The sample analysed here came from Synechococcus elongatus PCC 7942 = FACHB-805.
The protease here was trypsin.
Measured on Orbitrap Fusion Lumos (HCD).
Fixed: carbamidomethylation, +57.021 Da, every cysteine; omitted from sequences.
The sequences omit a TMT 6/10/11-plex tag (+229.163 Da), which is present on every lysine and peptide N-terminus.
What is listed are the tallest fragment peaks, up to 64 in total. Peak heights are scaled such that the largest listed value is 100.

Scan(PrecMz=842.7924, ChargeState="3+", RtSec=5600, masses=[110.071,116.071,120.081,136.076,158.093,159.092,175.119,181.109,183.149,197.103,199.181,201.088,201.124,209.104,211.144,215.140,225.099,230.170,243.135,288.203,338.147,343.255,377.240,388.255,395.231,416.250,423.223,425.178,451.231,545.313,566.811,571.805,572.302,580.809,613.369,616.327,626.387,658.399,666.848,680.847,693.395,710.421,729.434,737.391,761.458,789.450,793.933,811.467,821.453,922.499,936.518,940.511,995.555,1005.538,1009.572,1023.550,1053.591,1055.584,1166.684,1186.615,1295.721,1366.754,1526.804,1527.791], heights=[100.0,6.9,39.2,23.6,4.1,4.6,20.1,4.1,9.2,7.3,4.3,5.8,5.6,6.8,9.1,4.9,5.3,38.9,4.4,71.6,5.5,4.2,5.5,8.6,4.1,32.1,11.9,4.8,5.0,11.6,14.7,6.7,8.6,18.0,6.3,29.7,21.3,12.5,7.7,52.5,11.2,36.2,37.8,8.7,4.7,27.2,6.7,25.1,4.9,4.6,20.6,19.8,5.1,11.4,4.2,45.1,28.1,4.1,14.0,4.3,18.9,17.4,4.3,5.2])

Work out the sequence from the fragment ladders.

The precursor at m/z 842.7924 with charge 3+ has a neutral mass of 2525.355 Da.

y ions: C-terminus first, starting mass water plus a proton (19.018):
y1 175.119: +156.101 = R
y2 288.203: +113.084 = L/I
y ion 613.369: +325.166 = a gap that this step does not resolve
y ion 710.421: +97.052 = P
y ion 811.467: +101.046 = T
y ion 940.511: +129.044 = E
y ion 1053.591: +113.080 = L/I
y ion 1166.684: +113.093 = L/I
y ion 1295.721: +129.037 = E
y ion 1366.754: +71.033 = A
Remaining mass between the last y ion and MH+: 1159.61 = a gap that this step does not resolve

Series: b; read from: N-terminus; start: a proton (1.007):
b1 416.250: +415.243 = W with the terminal +229.16
b3 626.387: +210.137 = a gap (could be L/I + P, in either order)
b4 789.450: +163.063 = Y
b5 936.518: +147.068 = F
b6 1023.550: +87.032 = S

The complement of y 1366.754 lies 137.07 from b 1023.550: H

Combined: W[210.137]YFSHAELLETP[325.166]LR. These steps give only the mass of each gap. L is written for L/I.

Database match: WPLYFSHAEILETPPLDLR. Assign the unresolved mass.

210.137: PL, 210.137 by calculation
325.166: PLD, 325.164 by calculation
Total: 2525.352 Da calculated, 2525.355 Da from the precursor.

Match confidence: 99%
Fragment ions: 110.071: immonium H; 120.081: immonium F; 136.076: immonium Y; 158.093: y(1)-NH3; 159.092: immonium W; 175.119: y(1); 181.109: internal HA-CO; 183.149: internal PL-CO; 197.103: internal SH-CO; 201.088: internal AE; 209.104: internal HA; 211.144: internal PL; 215.140: internal EI-CO; 225.099: internal SH; 230.170: whole tag; 243.135: internal EI; 288.203: y(2); 338.147: internal HAE; 388.255: a(1); 416.250: b(1); 423.223: internal PPLD; 425.178: internal SHAE; 451.231: internal HAEI; 571.805: b(7)-H2O++; 572.302: b(7)-H2O++ 13C; 580.809: b(7)++; 613.369: y(5); 616.327: b(8)++; 626.387: b(3); 680.847: b(9)++; 693.395: y(6)-NH3; 710.421: y(6); 737.391: b(10)++; 761.458: a(4); 789.450: b(4); 793.933: b(11)++; 811.467: y(7); 922.499: y(8)-H2O; 936.518: b(5); 940.511: y(8); 995.555: a(6); 1005.538: b(6)-H2O; 1023.550: b(6); 1053.591: y(9); 1166.684: y(10); 1295.721: y(11); 1366.754: y(12)